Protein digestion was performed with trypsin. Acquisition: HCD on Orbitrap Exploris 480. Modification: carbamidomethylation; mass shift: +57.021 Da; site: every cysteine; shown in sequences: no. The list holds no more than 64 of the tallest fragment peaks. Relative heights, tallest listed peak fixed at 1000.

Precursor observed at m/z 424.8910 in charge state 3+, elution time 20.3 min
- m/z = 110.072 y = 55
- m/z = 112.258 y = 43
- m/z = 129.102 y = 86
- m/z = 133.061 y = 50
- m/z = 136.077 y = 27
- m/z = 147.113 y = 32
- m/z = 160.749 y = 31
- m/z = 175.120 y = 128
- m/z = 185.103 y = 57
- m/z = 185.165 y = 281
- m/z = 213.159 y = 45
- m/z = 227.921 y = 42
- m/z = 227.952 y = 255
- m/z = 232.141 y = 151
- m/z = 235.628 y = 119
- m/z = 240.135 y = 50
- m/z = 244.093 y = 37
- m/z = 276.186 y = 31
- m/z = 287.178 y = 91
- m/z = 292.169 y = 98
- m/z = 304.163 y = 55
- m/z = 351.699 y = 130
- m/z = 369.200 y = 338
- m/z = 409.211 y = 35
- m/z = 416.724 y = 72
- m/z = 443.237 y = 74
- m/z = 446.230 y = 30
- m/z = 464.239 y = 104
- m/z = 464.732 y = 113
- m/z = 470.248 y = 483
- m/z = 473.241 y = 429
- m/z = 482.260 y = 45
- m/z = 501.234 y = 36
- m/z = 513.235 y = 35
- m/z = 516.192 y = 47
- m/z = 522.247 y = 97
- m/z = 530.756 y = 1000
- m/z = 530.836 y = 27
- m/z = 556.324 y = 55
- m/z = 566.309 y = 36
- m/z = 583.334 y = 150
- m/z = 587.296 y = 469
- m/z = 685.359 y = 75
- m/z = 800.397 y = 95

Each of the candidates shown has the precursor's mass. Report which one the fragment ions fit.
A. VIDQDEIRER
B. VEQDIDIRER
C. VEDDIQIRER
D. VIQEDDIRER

Pick A, VIDQDEIRER. Totals of matched b and y ions: 9 for A, 4 for B, 4 for C and 6 for D.

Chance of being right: 99%
Assignments:
175.120: y1
185.165: a2
213.159: b2
244.093: internal-DQ
287.178: y4²⁺
304.163: y2
351.699: y5²⁺
409.211: y6²⁺
443.237: y3-NH3
464.239: y7-H2O²⁺
464.732: y7-NH3²⁺
473.241: y7²⁺
522.247: y8-NH3²⁺
530.756: y8²⁺
556.324: y4-NH3
587.296: y9²⁺
685.359: y5-NH3
800.397: y6-NH3